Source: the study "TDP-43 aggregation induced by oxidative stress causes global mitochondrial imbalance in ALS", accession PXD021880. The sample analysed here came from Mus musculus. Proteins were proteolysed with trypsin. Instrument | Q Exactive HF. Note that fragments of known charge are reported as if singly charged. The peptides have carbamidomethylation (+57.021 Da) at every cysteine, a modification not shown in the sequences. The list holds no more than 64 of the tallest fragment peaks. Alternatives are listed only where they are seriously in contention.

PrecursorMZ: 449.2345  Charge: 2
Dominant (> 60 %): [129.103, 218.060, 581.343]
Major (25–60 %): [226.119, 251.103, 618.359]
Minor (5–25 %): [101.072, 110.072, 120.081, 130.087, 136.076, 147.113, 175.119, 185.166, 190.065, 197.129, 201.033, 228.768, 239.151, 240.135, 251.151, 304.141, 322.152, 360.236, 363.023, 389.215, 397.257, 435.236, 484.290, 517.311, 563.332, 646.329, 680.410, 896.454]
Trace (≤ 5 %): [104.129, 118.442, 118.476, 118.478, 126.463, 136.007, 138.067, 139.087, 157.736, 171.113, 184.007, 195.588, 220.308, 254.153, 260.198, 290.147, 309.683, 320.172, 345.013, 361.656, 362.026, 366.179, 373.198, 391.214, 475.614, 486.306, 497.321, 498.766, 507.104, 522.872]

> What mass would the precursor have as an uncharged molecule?
Applying (m/z − 1.00728) × 2 yields 896.454 Da.

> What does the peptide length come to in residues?
8 amino acid residues.

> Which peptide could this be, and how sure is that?
#1 GCVPSHIK, probability 99%

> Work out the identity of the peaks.
147.113 → y_1
260.198 → y_2
397.257 → y_3
484.290 → y_4
581.343 → y_5
680.410 → y_6
218.060 → b_2
129.103 → y_1-H2O
130.087 → y_1-NH3
563.332 → y_5-H2O
190.065 → a_2
304.141 → int PSH-H2O
322.152 → int PSH
435.236 → int PSHI
110.072 → Imm-H

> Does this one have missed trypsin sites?
Missed cleavages: none.

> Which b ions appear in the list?
b2.

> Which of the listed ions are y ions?
y1, y2, y3, y4, y5 and y6.

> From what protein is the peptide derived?
Thioredoxin reductase 2, mitochondrial (Txnrd2, Q9JLT4), residues 278 to 285.